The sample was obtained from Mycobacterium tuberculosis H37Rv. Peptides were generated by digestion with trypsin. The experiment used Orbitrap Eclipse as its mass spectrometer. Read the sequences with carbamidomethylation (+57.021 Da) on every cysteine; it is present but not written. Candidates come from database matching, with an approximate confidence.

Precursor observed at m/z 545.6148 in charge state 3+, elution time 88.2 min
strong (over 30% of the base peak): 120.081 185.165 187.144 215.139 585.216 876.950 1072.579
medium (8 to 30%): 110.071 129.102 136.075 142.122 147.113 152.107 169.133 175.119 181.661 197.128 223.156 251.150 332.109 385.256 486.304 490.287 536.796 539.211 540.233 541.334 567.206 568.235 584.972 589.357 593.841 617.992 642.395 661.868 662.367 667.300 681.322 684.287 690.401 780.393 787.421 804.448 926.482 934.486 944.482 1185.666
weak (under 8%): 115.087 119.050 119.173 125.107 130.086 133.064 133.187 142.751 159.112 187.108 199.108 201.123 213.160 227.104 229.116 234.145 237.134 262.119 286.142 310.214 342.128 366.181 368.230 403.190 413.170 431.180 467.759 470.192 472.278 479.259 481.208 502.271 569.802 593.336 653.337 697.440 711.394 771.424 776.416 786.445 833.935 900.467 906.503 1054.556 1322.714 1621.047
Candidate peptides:
- TIYDLEEEGVTPLR (confidence 99%)
Modifications: none
Precursor mass error: +1.6 ppm
Intensity explained: 18%
Bonds covered: 5 of 13
Species: Mycobacterium tuberculosis
Neutral mass: 1633.823 Da
Stretches of unproven order: T1-I2, Y3-E8, G9-V10, P12-L13
Peak identities:
* 136.075 = imm Y
* 175.119 = y1
* 187.144 = a2
* 197.128 = b2-H2O
* 215.139 = b2
* 368.230 = y3-NH3
* 385.256 = y3
* 486.304 = y4
* 642.395 = y6